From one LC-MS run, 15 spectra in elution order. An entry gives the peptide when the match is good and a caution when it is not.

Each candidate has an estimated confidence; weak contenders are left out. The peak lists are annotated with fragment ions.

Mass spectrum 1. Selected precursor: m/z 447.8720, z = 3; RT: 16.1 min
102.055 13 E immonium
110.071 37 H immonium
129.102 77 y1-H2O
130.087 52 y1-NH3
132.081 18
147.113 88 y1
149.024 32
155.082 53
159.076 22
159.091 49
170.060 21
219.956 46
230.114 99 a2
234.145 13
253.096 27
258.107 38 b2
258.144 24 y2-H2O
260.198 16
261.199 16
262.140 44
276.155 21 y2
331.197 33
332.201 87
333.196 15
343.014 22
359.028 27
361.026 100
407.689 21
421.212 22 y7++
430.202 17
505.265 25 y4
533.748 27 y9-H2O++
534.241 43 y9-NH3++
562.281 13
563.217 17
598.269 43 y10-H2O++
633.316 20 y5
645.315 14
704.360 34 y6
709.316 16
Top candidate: (cam)-AEQDHAQTQEK
Assignment confidence: 0.45
Also possible: AE(cam)QDHAQTQEK [0.30]
The fragments leave the site open.

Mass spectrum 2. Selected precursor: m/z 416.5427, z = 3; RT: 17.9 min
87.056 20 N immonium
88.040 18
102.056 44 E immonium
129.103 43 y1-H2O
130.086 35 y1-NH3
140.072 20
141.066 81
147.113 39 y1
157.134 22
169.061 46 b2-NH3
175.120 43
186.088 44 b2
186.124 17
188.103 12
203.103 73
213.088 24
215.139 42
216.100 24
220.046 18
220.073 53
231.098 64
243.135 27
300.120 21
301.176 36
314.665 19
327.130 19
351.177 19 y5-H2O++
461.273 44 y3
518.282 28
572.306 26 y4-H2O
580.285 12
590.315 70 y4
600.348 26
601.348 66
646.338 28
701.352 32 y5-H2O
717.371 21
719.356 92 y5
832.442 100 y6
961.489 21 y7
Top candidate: ANTELEEK(cam)EK
Assignment confidence: 0.65
Also possible: ANTELEEKE(cam)K [0.10]
The fragments leave the site open.

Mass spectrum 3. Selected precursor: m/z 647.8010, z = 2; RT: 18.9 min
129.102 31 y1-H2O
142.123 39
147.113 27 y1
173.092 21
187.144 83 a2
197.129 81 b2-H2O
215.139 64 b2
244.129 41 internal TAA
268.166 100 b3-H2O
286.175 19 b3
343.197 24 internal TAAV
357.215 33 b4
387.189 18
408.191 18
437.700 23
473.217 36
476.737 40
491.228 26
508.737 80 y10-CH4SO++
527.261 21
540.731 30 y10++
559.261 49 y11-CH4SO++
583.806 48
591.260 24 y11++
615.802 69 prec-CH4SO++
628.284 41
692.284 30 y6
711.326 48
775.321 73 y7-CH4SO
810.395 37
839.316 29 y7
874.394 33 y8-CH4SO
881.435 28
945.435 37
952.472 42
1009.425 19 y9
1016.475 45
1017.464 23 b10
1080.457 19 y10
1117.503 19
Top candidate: ITAAVM(ox)HM(diox)GGMK
Assignment confidence: 0.65
Also possible: ITAAVM(ox)HMGGM(diox)K [0.20]
The fragments leave the site open.

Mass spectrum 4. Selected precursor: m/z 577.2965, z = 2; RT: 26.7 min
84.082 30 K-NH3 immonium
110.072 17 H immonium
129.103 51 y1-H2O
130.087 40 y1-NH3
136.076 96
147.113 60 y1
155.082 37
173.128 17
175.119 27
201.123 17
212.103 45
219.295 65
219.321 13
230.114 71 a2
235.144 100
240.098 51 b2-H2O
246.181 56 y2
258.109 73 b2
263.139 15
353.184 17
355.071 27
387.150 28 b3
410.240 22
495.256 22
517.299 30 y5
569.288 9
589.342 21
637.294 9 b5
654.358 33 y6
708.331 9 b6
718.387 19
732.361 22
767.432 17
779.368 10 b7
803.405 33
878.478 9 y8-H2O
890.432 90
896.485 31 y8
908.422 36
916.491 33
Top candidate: AE(cam)ELHAAEVK
Assignment confidence: 0.40
Also possible: (cam)-AEELHAAEVK [0.30]
The fragments leave the site open.

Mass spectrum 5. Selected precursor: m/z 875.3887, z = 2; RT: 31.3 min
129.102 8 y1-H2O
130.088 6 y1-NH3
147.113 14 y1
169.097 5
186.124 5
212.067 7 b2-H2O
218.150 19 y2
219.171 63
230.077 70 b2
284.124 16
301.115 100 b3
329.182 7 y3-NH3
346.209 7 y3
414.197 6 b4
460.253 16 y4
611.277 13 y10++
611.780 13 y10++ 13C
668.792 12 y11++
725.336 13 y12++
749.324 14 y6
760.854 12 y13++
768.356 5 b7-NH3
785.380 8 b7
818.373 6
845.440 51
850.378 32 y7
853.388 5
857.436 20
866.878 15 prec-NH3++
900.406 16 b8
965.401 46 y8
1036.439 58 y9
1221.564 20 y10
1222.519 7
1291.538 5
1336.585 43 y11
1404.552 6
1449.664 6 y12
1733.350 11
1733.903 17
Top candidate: DNAIDK(cam)ADTC(cam)ENQAK
Assignment confidence: 0.75
Also possible: none found

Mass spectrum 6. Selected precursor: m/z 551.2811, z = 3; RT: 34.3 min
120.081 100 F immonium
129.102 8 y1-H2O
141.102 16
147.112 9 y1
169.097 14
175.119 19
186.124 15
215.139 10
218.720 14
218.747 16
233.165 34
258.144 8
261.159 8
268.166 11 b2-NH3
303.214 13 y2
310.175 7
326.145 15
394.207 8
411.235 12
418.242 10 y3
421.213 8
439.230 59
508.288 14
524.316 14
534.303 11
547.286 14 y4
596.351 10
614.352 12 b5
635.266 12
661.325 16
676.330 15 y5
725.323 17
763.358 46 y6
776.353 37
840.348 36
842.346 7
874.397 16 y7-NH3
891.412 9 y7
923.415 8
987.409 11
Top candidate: VK(cam)ELSFQSEEDRK
Assignment confidence: 0.60
Also possible: (cam)-VKELSFQSEEDRK [0.10]
The fragments leave the site open.

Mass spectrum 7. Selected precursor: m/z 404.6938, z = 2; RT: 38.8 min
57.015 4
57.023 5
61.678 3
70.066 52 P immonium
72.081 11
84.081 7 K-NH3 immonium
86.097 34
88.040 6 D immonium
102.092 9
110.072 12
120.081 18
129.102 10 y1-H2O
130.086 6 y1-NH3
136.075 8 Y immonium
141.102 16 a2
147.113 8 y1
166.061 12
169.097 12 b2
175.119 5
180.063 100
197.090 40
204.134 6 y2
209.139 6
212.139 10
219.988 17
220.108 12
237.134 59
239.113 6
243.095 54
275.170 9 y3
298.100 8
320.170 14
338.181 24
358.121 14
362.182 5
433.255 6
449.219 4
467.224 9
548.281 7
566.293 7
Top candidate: PAYSDAGK
Assignment confidence: 0.55
Also possible: none found

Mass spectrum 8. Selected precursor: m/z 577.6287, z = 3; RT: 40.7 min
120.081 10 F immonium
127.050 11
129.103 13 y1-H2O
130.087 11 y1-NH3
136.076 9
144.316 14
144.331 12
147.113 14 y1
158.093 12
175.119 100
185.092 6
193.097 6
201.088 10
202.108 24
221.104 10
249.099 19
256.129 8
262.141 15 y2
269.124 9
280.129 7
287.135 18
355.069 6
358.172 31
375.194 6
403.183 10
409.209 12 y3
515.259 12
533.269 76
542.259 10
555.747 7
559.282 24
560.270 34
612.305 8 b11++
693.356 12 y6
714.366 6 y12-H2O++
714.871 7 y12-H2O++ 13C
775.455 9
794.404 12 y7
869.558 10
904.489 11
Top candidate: GDIEK(cam)VTHTGQVFDK
Assignment confidence: 0.20
Also possible: GDIEKVTH(cam)TGQVFDK [0.10]
The fragments leave the site open.

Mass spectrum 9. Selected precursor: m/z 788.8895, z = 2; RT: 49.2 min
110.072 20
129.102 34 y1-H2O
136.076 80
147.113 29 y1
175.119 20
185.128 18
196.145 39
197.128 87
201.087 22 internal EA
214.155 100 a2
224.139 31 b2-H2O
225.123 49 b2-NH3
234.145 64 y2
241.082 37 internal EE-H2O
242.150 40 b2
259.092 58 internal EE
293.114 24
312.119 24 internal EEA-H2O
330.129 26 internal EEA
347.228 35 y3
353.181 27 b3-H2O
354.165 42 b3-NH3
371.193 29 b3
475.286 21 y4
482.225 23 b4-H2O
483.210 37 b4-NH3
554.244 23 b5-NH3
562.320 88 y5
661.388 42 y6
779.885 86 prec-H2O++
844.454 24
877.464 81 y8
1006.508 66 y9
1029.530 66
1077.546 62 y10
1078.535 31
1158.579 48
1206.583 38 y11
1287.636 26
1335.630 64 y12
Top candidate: QLEEAESQ(deam)VSQLSK
Assignment confidence: 0.98
Also possible: none found
Theoretical neutral mass: 1575.7628 Da; Precursor mass error: +1.0 ppm; Backbone bonds with an ion: 11 of 13

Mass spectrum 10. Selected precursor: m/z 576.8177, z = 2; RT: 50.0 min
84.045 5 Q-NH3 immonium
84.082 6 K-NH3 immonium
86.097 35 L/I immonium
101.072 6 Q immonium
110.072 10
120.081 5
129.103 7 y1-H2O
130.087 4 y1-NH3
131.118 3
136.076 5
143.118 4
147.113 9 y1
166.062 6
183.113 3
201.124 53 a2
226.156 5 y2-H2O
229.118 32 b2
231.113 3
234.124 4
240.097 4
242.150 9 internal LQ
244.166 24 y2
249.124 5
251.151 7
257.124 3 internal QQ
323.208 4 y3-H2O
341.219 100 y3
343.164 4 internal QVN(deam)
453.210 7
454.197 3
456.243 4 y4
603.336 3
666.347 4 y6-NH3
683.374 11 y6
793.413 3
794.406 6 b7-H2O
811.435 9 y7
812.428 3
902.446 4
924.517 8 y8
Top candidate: DLLQQVN(deam)PPK
Assignment confidence: 0.99
Also possible: none found
Theoretical neutral mass: 1151.6186 Da; Precursor mass error: +1.9 ppm; Backbone bonds with an ion: 7 of 9

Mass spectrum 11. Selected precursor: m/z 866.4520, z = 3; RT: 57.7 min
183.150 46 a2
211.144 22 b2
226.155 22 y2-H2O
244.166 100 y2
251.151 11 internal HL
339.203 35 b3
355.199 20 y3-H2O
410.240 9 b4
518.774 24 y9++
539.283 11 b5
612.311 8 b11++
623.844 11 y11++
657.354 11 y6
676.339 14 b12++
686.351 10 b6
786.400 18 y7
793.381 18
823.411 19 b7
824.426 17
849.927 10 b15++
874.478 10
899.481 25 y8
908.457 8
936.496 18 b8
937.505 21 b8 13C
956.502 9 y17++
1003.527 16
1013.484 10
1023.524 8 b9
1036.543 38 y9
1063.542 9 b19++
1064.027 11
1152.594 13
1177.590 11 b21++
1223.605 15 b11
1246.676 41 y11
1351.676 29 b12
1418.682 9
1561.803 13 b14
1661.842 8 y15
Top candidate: PLQAEFHLSEAQPIHLEANVEPK
Assignment confidence: 0.99
Also possible: none found
Theoretical neutral mass: 2596.3286 Da; Precursor mass error: +2.2 ppm; Backbone bonds with an ion: 16 of 22; From protein: Titin (sls, Q9I7U4)

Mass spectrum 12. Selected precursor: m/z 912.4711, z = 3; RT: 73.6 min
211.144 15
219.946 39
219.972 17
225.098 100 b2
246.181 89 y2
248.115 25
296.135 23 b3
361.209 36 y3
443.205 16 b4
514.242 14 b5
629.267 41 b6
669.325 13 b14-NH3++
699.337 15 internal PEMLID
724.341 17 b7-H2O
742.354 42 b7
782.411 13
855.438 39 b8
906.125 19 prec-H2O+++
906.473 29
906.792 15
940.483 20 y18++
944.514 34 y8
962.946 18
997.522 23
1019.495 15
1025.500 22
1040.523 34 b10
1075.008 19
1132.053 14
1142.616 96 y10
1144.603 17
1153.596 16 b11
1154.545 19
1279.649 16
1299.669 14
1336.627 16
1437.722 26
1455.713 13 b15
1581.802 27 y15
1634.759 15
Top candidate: HSAFADILGQLGSGTHPTPEMLIDVK selected as M+1
Assignment confidence: 0.99
Also possible: none found
Theoretical neutral mass: 2733.3796 Da; Backbone bonds with an ion: 14 of 25

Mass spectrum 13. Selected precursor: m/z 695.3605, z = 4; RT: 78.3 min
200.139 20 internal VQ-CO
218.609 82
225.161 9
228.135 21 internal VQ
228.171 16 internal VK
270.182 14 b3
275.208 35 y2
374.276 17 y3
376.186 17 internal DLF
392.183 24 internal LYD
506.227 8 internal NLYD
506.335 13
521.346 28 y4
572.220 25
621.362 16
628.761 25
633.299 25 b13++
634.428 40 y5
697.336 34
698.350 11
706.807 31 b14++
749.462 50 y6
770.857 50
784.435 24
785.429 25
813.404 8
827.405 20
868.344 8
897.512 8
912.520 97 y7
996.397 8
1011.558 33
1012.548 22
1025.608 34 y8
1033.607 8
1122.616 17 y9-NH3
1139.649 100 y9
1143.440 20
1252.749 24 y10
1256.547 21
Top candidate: VGLGGDGEDTHVQM(ox)LLNLYDLFVKK selected as M+1
Assignment confidence: 0.99
Also possible: none found
Theoretical neutral mass: 2776.4106 Da; Backbone bonds with an ion: 12 of 24

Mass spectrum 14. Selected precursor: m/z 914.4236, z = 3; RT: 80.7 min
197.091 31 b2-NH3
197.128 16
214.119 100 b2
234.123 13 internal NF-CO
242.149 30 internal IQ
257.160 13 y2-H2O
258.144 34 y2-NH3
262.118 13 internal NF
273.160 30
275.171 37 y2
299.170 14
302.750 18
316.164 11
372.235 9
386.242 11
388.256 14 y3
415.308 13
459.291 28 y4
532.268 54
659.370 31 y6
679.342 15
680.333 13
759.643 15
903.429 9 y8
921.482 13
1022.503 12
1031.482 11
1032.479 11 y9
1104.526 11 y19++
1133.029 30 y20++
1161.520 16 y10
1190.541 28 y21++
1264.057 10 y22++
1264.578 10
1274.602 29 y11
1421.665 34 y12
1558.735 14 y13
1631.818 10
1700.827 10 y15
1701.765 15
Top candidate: VNFDGFC(cam)SIAAHFLEEEDAEAIQK selected as M+1
Assignment confidence: 0.99
Also possible: none found
Theoretical neutral mass: 2739.2486 Da; Backbone bonds with an ion: 15 of 23; From protein: GEO07854p1 (TpnC25D, Q9VMT2)

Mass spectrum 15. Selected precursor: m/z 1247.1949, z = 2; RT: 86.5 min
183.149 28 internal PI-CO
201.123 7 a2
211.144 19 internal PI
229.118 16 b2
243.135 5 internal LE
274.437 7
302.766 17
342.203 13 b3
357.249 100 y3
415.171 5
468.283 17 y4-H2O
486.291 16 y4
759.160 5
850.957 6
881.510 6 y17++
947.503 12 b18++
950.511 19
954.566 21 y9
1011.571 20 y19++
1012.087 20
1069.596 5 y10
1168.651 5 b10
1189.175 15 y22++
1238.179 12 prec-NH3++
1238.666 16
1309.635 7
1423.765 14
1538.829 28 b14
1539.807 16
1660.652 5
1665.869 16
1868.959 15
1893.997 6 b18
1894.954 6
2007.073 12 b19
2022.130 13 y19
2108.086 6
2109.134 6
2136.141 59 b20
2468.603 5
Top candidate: DLLEPYPALRGVVDAVNALEPIK selected as M+1
Assignment confidence: 0.99
Also possible: none found
Theoretical neutral mass: 2491.3686 Da; Backbone bonds with an ion: 11 of 22; From protein: Glutathione S-transferase S1 (GstS1, P41043)

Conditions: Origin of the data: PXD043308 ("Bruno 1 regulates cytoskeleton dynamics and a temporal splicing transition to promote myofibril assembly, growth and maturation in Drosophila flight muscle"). Sample: Drosophila melanogaster. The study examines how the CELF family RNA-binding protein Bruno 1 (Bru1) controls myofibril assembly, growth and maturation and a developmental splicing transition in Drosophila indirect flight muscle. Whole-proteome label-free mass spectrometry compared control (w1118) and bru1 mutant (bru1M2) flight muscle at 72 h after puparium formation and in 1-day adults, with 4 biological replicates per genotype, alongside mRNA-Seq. Dissected flight muscle (30 flies per sample) processed with iST kit (trypsin); peptides separated on 25 cm C18 nanoLC column, 100 min gradient; Q Exactive HF, data-dependent top-10 acquisition, label-free. Conditions of this sample: material: flight muscle. Proteolysis was carried out with trypsin. Note that the data were acquired on Q Exactive HF with HCD fragmentation.